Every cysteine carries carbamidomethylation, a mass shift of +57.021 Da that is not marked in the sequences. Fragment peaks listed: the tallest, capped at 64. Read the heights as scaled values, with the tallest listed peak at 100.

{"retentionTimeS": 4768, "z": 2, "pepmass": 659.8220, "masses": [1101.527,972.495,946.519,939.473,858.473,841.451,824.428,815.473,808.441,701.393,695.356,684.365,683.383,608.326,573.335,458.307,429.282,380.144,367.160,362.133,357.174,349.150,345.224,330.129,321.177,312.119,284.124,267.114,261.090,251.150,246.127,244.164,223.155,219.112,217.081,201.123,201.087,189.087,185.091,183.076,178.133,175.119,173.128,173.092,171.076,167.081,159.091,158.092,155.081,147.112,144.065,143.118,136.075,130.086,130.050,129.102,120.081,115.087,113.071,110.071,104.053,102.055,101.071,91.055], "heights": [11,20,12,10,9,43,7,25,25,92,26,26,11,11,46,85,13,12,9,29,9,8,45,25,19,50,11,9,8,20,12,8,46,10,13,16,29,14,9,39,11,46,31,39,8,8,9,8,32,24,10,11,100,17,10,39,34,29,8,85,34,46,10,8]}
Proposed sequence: EAEMR[Deamidated]QDLGIR
Certainty: 0.98
Chemical formula: C53H91N17O20S
Error: -4.0 ppm
Backbone bonds with an ion: 8 of 10
Measured neutral mass: 1317.629 Da
Assigned peaks:
- 101.071: imm Q
- 102.055: a1+
- 104.053: imm M
- 158.092: y1-NH3+
- 173.092: a2+
- 175.119: y1+
- 183.076: b2-H2O+
- 201.087: b2+
- 261.090: internal EM
- 312.119: b3-H2O+
- 330.129: b3+
- 345.224: y3+
- 357.174: internal QDL
- 458.307: y4+
- 573.335: y5+
- 683.383: y6-H2O+
- 684.365: y6-NH3+
- 701.393: y6+
- 841.451: y7-NH3+
- 858.473: y7+
- 972.495: y8-NH3+
- 1101.527: y9-NH3+

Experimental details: The sample analysed here came from Homo sapiens. Sample details: material: colon mucosa biopsy; clinical group: rheumatoid arthritis, gastrointestinal healthy; method: label-free LC-MS/MS, Q Exactive Plus, positive DDA. The digesting enzyme was trypsin. Fragmented by HCD.